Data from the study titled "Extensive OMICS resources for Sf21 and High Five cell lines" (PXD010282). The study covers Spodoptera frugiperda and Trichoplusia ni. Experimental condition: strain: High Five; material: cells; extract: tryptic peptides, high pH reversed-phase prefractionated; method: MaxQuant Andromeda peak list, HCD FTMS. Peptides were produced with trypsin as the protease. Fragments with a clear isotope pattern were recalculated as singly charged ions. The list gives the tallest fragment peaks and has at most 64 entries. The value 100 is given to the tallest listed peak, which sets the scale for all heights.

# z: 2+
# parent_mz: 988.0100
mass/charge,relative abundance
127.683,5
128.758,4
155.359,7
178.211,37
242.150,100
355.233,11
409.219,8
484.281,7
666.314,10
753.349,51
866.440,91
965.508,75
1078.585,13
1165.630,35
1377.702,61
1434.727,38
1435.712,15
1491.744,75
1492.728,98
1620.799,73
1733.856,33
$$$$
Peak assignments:
y3: 409.22
y5: 666.31
y6: 753.35
y7: 866.44
y8: 965.51
y9: 1078.59
y10: 1165.63
y12: 1377.70
y13: 1434.73
y14: 1491.74
y15: 1620.80
y16: 1733.86
b2: 242.15
b3: 355.23
b4: 484.28
Putative IDs:
  LQLEGGPDSLVLSQEAYR - 0.99
Chemical formula: C86H139N23O30
Theoretical neutral mass: 1974.0058 Da
Precursor error: -0.2 ppm
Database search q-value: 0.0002
Observed mass: 1974.005 Da
Order not shown by the fragments: L1-Q2, P7-D8, Q14-E15, A16-R18